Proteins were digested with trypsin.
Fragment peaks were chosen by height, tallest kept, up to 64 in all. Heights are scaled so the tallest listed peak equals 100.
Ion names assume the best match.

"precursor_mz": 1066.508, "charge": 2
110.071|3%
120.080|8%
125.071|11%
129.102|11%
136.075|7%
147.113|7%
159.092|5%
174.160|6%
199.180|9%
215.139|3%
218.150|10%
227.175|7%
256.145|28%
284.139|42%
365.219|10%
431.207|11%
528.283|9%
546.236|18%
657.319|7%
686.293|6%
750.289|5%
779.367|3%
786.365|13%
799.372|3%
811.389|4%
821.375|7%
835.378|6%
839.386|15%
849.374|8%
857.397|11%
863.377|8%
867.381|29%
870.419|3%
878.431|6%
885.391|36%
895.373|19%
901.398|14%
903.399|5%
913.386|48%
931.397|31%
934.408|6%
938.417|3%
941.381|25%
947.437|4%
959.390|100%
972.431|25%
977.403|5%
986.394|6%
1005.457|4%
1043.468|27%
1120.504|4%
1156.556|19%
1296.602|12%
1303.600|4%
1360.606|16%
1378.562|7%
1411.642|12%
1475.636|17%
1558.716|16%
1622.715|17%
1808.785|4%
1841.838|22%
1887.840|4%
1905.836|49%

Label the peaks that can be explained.
immonium F 120.08
y1-H2O 129.10
immonium Y 136.08
y1 147.11
immonium W 159.09
a2 199.18
y2 218.15
b2 227.18
y3 365.22
internal PWF 431.21
y4 528.28
internal PWFD 546.24
y5 657.32
internal PWFDGM(ox) 750.29
y6 786.37
y7 901.40
y8 972.43
y9 1043.47
y10 1156.56
y12-CH4SO 1296.60
y11 1303.60
y12 1360.61
y13-CH4SO 1411.64
y13 1475.64
y14-CH4SO 1558.72
y14 1622.72
y15 1808.79
y16-CH4SO 1841.84
y16-H2O 1887.84
y16 1905.84

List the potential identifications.
LLPWFDGM(ox)LAADEEYFAK (prob. 99%)

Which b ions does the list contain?
b2.